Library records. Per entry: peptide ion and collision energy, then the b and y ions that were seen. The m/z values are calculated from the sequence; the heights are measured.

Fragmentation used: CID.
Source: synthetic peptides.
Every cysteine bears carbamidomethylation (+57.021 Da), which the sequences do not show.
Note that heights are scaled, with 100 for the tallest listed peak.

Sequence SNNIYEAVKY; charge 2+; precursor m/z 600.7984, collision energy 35
182.081 12 y1
202.082 11 b2
310.176 92 y2
316.125 13 b3
409.245 9 y3
429.209 28 b4
480.282 11 y4
500.261 6 y8(2+)
510.261 14 b9(2+)
557.282 2 y9(2+)
592.273 34 b5
609.324 10 y5
721.315 9 b6
772.388 67 y6
792.352 9 b7
885.472 10 y7
891.421 100 b8
999.515 15 y8
1019.516 26 b9

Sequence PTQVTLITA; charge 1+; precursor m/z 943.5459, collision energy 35
327.166 7 b3
426.235 12 b4
527.282 9 b5
640.366 49 b6
745.445 4 y7
753.451 100 b7
854.498 50 b8

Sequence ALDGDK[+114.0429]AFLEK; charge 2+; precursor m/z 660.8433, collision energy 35
276.155 11 y2
300.155 8 b3
357.177 2 b4
357.674 2 b6(2+)
389.239 25 y3
425.245 4 y6(2+)
472.204 8 b5
482.759 4 y7(2+)
511.269 23 y8(2+)
523.269 6 b9(2+)
536.308 33 y4
568.783 100 y9(2+)
587.791 2 b10(2+)
607.345 31 y5
625.325 14 y10(2+)
714.342 13 b6
785.379 17 b7
849.483 24 y6
932.447 21 b8
964.510 11 y7
1021.531 26 y8
1045.531 25 b9
1136.558 26 y9
1174.574 19 b10

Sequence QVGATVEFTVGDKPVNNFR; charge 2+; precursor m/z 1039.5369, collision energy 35
550.273 9 y4
649.342 6 y5
697.365 9 y12(2+)
746.394 79 y6
761.886 6 y13(2+)
811.420 6 y14(2+)
832.420 3 b8
861.944 6 y15(2+)
874.489 100 y7
897.463 6 y16(2+)
925.973 30 y17(2+)
933.468 3 b9
975.508 12 y18(2+)
989.516 12 y8
1032.536 33 b10
1046.538 21 y9
1145.606 21 y10
1204.584 15 b12
1246.654 21 y11
1332.679 6 b13
1393.722 21 y12
1522.765 18 y13
1621.833 6 y14

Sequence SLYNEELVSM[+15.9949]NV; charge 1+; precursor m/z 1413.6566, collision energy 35
466.197 4 y4
565.265 7 y5
607.272 5 b5
678.349 11 y6
736.315 3 b6
807.392 7 y7
849.399 14 b7
936.434 1 y8
948.467 100 b8
1035.499 16 b9
1050.477 9 y9
1182.535 29 b10
1213.541 8 y10
1296.578 27 b11

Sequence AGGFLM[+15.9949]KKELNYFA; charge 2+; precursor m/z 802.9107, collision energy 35
333.156 5 b4
400.187 2 y3
425.236 7 b8(2+)
446.240 7 b5
489.758 3 b9(2+)
506.777 3 y8(2+)
514.230 5 y4
546.299 7 b10(2+)
580.294 2 y9(2+)
593.275 10 b6
603.321 10 b11(2+)
627.314 7 y5
636.836 16 y10(2+)
684.853 33 b12(2+)
710.371 11 y11(2+)
721.370 15 b7
738.881 21 y12(2+)
756.356 8 y6
758.387 100 b13(2+)
767.392 33 y13(2+)
849.465 10 b8
884.451 16 y7
978.508 13 b9
1012.546 13 y8
1091.592 21 b10
1159.582 8 y9
1205.635 11 b11
1272.666 5 y10
1368.698 3 b12
1419.734 2 y11

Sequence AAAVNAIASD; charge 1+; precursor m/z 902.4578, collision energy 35
313.187 3 b4
405.198 1 y4
427.230 7 b5
476.235 2 y5
498.267 26 b6
590.278 12 y6
611.351 100 b7
682.388 99 b8
689.346 7 y7
760.384 7 y8
769.420 78 b9
831.421 1 y9

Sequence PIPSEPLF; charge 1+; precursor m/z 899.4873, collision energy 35
376.223 15 y3
505.266 2 y4
524.271 29 b5
621.324 1 b6
689.350 100 y6
734.408 14 b7
802.435 1 y7

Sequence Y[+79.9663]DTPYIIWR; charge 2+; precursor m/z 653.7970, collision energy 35
359.064 12 b2
361.198 91 y2
375.719 2 y5(2+)
424.245 3 y6(2+)
460.112 38 b3
474.282 100 y3
474.769 18 y7(2+)
557.164 2 b4
587.366 15 y4
720.228 7 b5
750.430 5 y5
833.312 45 b6
847.482 80 y6
946.396 74 b7
948.530 9 y7
1063.557 1 y8
1132.475 16 b8

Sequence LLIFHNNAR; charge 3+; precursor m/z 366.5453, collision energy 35
227.175 11 b2
306.154 4 y5(2+)
379.688 8 y6(2+)
426.740 2 b7(2+)
436.230 100 y7(2+)
474.242 3 y4
492.772 17 y8(2+)

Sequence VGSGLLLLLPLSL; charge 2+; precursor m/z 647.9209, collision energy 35
219.134 5 y2
332.218 1 y3
414.235 2 b5
429.271 100 y4
527.319 10 b6
542.355 90 y5
640.403 8 b7
655.439 4 y6
753.487 82 b8
768.523 24 y7
866.571 98 b9
881.607 3 y8
963.624 1 b10
1051.713 1 y10
1076.708 16 b11
1163.740 6 b12

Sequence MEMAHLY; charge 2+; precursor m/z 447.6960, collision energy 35
182.081 12 y1
261.090 48 b2
295.165 7 y2
357.159 7 b6(2+)
392.131 6 b3
432.224 7 y3
463.168 1 b4
503.261 16 y4
600.227 8 b5
634.302 100 y5
713.311 15 b6
763.344 36 y6